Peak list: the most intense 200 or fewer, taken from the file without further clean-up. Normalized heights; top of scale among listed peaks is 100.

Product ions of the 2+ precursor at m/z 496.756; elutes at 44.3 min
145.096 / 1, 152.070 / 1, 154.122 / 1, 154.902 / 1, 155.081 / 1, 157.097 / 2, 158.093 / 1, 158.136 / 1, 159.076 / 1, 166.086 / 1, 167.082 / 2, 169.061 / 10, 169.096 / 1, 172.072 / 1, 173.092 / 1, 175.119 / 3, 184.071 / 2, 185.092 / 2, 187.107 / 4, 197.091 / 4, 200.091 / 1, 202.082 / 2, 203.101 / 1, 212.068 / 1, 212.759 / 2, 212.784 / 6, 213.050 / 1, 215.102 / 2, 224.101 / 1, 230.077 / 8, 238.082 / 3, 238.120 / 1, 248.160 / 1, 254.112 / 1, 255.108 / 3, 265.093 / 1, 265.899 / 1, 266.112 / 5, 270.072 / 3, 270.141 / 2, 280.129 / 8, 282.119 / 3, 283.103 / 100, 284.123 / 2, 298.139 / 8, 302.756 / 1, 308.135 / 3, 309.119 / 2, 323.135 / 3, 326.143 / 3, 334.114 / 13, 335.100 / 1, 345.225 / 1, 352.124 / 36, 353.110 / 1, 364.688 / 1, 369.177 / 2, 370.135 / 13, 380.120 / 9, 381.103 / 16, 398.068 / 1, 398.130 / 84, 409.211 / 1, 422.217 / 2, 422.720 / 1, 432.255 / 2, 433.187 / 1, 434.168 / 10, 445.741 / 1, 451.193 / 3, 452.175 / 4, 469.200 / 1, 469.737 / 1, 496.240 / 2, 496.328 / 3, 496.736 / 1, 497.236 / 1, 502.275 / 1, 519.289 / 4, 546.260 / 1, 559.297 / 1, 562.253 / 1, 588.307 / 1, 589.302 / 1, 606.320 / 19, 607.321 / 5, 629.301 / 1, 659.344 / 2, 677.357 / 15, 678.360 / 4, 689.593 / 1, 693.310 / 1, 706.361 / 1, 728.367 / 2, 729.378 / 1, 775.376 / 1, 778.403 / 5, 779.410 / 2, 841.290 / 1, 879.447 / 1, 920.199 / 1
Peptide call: [+42.0106]-ATTASSSGLR
P(correct): 99%
Modifications: acetylation on the N-terminus | Explained intensity: 17% | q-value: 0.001 | Source protein: Uncharacterized protein (CHLRE_14g619250v5, A8HP09) | Location: 2-11 | Species: Chlamydomonas reinhardtii
Labelled peaks: y_6 (606.32), y_7 (677.36), b_3-H2O (298.14), y_8 (778.40), y_6 isotope (607.32), y_5 (519.29), y_7 isotope (678.36), b_2-H2O (197.09), a_2 (187.11), y_1 (175.12), b_4-H2O (369.18), y_4 (432.26), y_7-H2O (659.34), y_8 isotope (779.41), b_2 (215.10), y_6-H2O (588.31), y_1-NH3 (158.09), y_9 (879.45), y_3 (345.23)

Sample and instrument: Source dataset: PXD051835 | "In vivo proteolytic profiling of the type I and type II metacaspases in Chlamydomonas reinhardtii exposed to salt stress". Organism of origin: Chlamydomonas reinhardtii. Conditions of this sample: material: cells; extract: N-terminal peptides enriched by strong cation exchange; mix: wild type (light label) and metacaspase mutant (heavy label). Digestion: trypsin. Fragmentation by HCD; spectra measured on Q Exactive HF.